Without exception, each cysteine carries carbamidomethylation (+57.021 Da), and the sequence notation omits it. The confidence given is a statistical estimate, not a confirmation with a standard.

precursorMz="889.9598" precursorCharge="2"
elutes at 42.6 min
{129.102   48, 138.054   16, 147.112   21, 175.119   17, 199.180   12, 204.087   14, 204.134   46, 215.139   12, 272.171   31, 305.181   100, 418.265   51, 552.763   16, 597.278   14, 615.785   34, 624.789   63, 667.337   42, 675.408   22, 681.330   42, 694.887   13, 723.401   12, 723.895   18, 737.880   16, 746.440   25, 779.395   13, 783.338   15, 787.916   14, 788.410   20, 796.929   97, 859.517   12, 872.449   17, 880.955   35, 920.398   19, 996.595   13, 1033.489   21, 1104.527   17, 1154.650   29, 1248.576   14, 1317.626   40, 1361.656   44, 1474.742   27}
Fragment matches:
  147.11 y1 +K
  204.13 y2 +G
  305.18 y3 +T
  418.27 y4 +I
  675.41 y7 +SGI
  746.44 y8 +A
  859.52 y9 +I
  996.60 y10 +H
  1154.65 y12 +GT
  694.89 y14(2+) +PH
  723.40 y15(2+) +G
  796.93 y16(2+) +F
  783.34 b8
  920.40 b9 +H
  1033.49 b10 +I
  1104.53 b11 +A
  552.76 b11(2+)
  1248.58 b13 +SG
  624.79 b13(2+)
  1361.66 b14 +I
  681.33 b14(2+)
  1474.74 b15 +I
  737.88 b15(2+)
  788.41 b16(2+) +T
  129.10 y1-H2O
  787.92 y16-H2O(2+)
  615.79 b13-H2O(2+)
  779.40 b16-H2O(2+)
  880.96 p-H2O(2+)
  215.14 internal-IT
Possible identities:
1. ADFGPHGTHIASGIITGK, very high, 99%
PTMs: none | Theoretical neutral mass: 1777.9111 Da | Precursor neutral mass: 1777.905 Da

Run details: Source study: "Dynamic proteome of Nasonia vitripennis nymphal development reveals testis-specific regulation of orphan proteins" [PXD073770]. The sample was obtained from Nasonia vitripennis. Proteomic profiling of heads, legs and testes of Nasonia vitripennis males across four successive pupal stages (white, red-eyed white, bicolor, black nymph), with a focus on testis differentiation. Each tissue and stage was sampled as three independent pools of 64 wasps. Proteins were subjected to digestion with trypsin. Data acquired on Q Exactive HF.